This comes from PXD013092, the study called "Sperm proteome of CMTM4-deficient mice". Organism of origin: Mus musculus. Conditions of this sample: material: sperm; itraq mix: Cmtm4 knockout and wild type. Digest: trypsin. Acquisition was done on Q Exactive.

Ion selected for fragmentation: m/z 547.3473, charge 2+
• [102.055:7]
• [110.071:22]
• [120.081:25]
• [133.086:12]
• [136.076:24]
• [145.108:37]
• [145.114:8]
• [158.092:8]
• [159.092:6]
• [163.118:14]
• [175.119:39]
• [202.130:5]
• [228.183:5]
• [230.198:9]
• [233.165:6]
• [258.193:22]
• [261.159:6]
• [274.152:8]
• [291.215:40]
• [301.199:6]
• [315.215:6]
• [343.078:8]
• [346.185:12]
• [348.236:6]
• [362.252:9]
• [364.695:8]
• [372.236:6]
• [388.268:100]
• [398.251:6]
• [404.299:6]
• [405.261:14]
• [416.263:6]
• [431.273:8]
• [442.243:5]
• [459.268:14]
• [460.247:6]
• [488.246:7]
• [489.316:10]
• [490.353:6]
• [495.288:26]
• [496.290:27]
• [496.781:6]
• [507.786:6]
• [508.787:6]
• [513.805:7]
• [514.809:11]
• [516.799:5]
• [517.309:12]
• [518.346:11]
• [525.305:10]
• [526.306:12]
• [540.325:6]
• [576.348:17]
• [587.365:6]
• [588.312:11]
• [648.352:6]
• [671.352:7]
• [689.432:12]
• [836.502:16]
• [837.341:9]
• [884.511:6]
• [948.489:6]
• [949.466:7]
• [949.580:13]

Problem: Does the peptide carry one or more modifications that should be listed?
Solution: Yes, an iTRAQ 4-plex tag on the N-terminus and an iTRAQ 4-plex tag on K7.

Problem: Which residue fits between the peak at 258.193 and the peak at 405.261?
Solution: A gap of 147.068 fits phenylalanine (F), residue mass 147.068.

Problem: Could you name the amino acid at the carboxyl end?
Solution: It is lysine (K).

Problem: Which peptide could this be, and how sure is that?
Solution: (itraq4)-LFLSTPK(itraq4) [99%]

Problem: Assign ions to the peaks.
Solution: 120.081 imm F, 145.108 cleaved tag, 230.198 a(1), 258.193 b(1), 291.215 y(1), 388.268 y(2), 405.261 b(2), 489.316 y(3), 490.353 a(3), 518.346 b(3), 576.348 y(4), 587.365 b(4)-H2O, 689.432 y(5), 836.502 y(6)

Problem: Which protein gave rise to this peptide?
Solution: L-lactate dehydrogenase C chain (Ldhc, P00342), residues 70 to 76.

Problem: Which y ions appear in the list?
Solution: y1, y2, y3, y4, y5 and y6.

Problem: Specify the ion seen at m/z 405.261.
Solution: The identity of the m/z 405.261 peak is b(2): the first 2 residues (LF), charge 1+.